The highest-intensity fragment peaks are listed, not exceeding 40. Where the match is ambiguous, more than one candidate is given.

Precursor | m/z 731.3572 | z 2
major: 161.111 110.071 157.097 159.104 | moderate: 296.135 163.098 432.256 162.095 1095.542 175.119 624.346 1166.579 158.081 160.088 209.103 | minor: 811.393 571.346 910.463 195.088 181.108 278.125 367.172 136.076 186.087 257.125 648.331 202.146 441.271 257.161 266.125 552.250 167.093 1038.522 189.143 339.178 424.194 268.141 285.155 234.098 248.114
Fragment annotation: 175.119 = y1+, 432.256 = y4+, 648.331 = y6+, 811.393 = y7+, 910.463 = y8+, 1038.522 = y9+, 1095.542 = y10+, 1166.579 = y11+, 296.135 = b3+, 367.172 = b4+, 424.194 = b5+, 552.250 = b6+, 257.161 = y2-NH3+, 278.125 = b3-H2O+, 268.141 = a3+, 339.178 = a4+, 257.125 = int(AGQ), 266.125 = int(GHA), 285.155 = int(GQV), 110.071 = Imm-H, 136.076 = Imm-Y
Plausible peptides: {"TGHAGQVYTDSAVR": "99%"}
Modified residues: none | Theoretical neutral mass: 1460.7008 Da | Error: -0.7 ppm | Explained intensity: 41% | Organism: Phaeodactylum tricornutum | Measured neutral mass: 1460.700 Da | Order not shown by the fragments: T1-H3, T9-D10, S11-V13

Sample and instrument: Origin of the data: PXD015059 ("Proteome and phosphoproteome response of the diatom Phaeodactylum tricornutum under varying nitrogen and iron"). The origin of the sample is Phaeodactylum tricornutum. Proteolysis: trypsin. For these measurements the instrument was LTQ Orbitrap Velos.